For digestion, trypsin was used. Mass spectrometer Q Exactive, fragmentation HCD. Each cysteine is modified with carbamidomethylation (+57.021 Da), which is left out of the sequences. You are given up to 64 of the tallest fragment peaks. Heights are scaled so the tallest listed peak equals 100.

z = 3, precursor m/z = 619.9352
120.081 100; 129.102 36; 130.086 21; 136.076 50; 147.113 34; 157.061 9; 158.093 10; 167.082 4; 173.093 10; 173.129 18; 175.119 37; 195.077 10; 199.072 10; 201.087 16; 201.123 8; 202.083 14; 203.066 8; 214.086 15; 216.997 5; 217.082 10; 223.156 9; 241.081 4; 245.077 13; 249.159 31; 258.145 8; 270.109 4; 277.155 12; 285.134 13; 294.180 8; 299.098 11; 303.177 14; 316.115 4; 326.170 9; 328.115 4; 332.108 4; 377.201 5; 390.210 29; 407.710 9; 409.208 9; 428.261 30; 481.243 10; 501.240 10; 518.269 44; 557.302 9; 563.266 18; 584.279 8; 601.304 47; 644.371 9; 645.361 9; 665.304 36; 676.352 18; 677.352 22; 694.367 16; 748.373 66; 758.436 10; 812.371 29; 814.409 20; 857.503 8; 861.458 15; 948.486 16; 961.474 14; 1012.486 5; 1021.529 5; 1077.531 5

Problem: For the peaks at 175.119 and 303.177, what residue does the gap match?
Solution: The gap amounts to 128.058; the matching residue is glutamine (Q) at residue mass 128.059.

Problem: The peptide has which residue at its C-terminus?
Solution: Arginine, i.e. R.

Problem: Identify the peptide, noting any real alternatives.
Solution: GGSDEAAEESLFM[+15.9949]QSQR
Assignment confidence: very strong, 99%

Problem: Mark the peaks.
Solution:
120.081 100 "immonium F"; 129.102 36 "n/a"; 130.086 21 "n/a"; 136.076 50 "n/a"; 147.113 34 "n/a"; 157.061 9 "n/a"; 158.093 10 "y1-NH3+"; 167.082 4 "n/a"; 173.093 10 "n/a"; 173.129 18 "n/a"; 175.119 37 "y1+"; 195.077 10 "n/a"; 199.072 10 "n/a"; 201.087 16 "n/a"; 201.123 8 "n/a"; 202.083 14 "b3+"; 203.066 8 "n/a"; 214.086 15 "n/a"; 216.997 5 "n/a"; 217.082 10 "n/a"; 223.156 9 "n/a"; 241.081 4 "n/a"; 245.077 13 "n/a"; 249.159 31 "n/a"; 258.145 8 "n/a"; 270.109 4 "n/a"; 277.155 12 "n/a"; 285.134 13 "n/a"; 294.180 8 "n/a"; 299.098 11 "b4-H2O+"; 303.177 14 "y2+"; 316.115 4 "internal DEA"; 326.170 9 "n/a"; 328.115 4 "n/a"; 332.108 4 "internal SDE"; 377.201 5 "n/a"; 390.210 29 "y3+"; 407.710 9 "n/a"; 409.208 9 "n/a"; 428.261 30 "n/a"; 481.243 10 "n/a"; 501.240 10 "y4-NH3+"; 518.269 44 "y4+"; 557.302 9 "n/a"; 563.266 18 "n/a"; 584.279 8 "n/a"; 601.304 47 "y5-CH4SO+"; 644.371 9 "n/a"; 645.361 9 "n/a"; 665.304 36 "y5+"; 676.352 18 "n/a"; 677.352 22 "n/a"; 694.367 16 "n/a"; 748.373 66 "y6-CH4SO+"; 758.436 10 "n/a"; 812.371 29 "y6+"; 814.409 20 "n/a"; 857.503 8 "n/a"; 861.458 15 "y7-CH4SO+"; 948.486 16 "y8-CH4SO+"; 961.474 14 "n/a"; 1012.486 5 "y8+"; 1021.529 5 "n/a"; 1077.531 5 "y9-CH4SO+"

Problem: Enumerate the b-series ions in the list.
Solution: b3.

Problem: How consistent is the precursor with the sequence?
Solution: Calculation gives m/z 619.9355, hence an error of -0.5 ppm.

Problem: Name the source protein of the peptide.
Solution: Svs2 protein (Semg1, Q3B802), residues 53 to 69 (not unique: other genes encoding it, 1).

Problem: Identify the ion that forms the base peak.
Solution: Ion: immonium F. m/z: 120.081. Corresponds to the immonium ion of phenylalanine.